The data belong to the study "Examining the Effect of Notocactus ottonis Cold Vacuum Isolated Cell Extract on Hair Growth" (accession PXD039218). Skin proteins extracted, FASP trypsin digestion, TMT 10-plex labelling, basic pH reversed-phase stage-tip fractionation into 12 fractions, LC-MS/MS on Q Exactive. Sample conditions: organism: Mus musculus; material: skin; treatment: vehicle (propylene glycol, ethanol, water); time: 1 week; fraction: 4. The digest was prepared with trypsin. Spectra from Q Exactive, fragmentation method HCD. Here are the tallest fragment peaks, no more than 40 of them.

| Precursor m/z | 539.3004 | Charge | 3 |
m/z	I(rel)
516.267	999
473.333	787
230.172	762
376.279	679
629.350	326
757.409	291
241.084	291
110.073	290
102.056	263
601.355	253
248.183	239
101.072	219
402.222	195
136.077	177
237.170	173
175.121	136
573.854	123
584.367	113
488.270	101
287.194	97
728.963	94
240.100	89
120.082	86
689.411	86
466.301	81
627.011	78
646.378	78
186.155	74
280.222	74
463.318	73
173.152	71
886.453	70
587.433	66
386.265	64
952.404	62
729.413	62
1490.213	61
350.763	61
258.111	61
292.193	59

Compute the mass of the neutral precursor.
Multiplying (m/z − 1.00728) by 3 gives a neutral mass of 1614.879 Da.

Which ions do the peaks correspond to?
y1+ +K(tmt) at 376.279; y2+ +P at 473.333; y2++ at 237.170; b1+ +(tmt)-G at 287.194; b2+ +D at 402.222; b3+ +N at 516.267; b4+ +L at 629.350; b5+ +Q at 757.409; b6+ +E at 886.453; y3-NH3+ at 584.367; a3+ at 488.270; a4+ at 601.355; a5+ at 729.413; int. QE-H2O at 240.100; int. QE at 258.111; immonium Q at 101.072; immonium E at 102.056; whole tag at 230.172

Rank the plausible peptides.
(tmt)-GDNLQEEQPK(tmt), 99%

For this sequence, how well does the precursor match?
A theoretical m/z of 539.2946 puts the error at +10.8 ppm.